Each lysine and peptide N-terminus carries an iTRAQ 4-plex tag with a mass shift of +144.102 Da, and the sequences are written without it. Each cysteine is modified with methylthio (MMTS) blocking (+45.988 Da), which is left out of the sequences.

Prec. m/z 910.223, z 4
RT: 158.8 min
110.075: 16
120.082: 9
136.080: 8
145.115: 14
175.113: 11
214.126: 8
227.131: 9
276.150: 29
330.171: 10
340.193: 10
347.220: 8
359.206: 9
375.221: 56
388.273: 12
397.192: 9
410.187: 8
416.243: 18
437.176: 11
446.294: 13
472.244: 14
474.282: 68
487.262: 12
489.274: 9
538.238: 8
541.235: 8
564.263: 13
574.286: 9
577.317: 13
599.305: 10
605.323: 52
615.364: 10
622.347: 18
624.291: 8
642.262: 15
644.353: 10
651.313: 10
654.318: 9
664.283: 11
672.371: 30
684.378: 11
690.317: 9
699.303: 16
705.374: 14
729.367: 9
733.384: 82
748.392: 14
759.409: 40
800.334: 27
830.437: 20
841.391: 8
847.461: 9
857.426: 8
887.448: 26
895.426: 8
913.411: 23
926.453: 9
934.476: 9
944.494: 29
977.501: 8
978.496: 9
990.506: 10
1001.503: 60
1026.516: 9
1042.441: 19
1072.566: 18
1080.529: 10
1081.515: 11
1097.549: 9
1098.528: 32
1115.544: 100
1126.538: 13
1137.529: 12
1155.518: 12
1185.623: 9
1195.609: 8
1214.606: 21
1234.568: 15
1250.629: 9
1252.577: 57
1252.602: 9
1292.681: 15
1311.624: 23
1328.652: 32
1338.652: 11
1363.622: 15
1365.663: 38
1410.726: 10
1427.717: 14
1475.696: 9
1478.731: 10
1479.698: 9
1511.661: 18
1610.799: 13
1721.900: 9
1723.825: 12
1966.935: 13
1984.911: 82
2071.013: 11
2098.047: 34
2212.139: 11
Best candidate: MVVMQPLELTGHGGQFDILVNVNGGGASGQAGAIR
Confidence: confident
Modified residues: only the fixed ones; Calculated mass: 3636.8627 Da; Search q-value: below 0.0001; Taxon: Acidithiobacillus ferrooxidans; Measured neutral mass: 3636.863 Da; Order not fixed by the main ion series: L7-E8, T10-I18, G26-A27, Q30-R35
Fragment matches: y13 = 1115.544; b5 = 733.384; b3 = 474.282; y12 = 1001.503; b2 = 375.221; b4 = 605.323; y8 = 759.409; b18 = 2098.047; y13-NH3 = 1098.528; y15 = 1328.652; y7 = 672.371; b1 = 276.150; y11 = 944.494; y10 = 887.448; y15-NH3 = 1311.624; y14 = 1214.606; b6 = 830.437; b8 = 1072.566; y16 = 1427.717; y16-H2O 2+ = 705.374; b17-H2O = 1966.935; a3 = 446.294; y6 = 615.364; y14-NH3 2+ = 599.305; y16-NH3 = 1410.726; imm F = 120.082; y13-H2O = 1097.549; b9 = 1185.623; b16-H2O 2+ = 926.453; a2 = 347.220

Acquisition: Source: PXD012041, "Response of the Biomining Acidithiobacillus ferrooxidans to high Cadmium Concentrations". Sample: Acidithiobacillus ferrooxidans ATCC 53993. Sample details: strain: ATCC 53993; material: cells; itraq mix: control (114), adapted to 100 mM CdSO4 (115), 60 min shock in 75 mM CdSO4 (116). The peptides come from proteins digested with trypsin. Measured on TripleTOF 5600.